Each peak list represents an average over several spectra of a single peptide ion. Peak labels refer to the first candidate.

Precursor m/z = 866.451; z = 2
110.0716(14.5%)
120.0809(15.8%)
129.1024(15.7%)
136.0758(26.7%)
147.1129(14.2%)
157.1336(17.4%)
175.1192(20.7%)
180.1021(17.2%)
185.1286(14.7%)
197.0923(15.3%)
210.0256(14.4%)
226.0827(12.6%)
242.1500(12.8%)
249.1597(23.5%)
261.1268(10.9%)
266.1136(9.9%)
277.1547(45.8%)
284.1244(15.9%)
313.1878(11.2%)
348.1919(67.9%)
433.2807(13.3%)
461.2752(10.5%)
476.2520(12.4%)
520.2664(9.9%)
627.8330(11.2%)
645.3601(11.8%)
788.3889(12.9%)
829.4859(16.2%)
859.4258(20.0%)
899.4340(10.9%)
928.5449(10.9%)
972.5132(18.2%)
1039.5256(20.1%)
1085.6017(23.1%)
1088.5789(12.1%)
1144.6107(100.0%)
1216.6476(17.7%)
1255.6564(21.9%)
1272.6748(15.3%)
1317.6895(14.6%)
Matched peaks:
m/z 175.1192: y1
m/z 788.3889: y6
m/z 859.4258: y7
m/z 972.5132: y8
m/z 1085.6017: y9
m/z 261.1268: b2
Match: LM[Oxidation]TDGILLAEIQQDR
Match probability: 0.99
Mods: oxidation on M2; Chemical formula: C73H126N20O26S; Intensity explained: 14%; Bond coverage: 6 of 14; Protein match: ATP-dependent RNA helicase HrpA (hrpA, P43329); Location: 172-186; Taxon: Escherichia coli; Residues the ladder does not order: L1-M2, T3-I6, E10-D14

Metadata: The sample originates from Escherichia coli. Fragmentation type: HCD.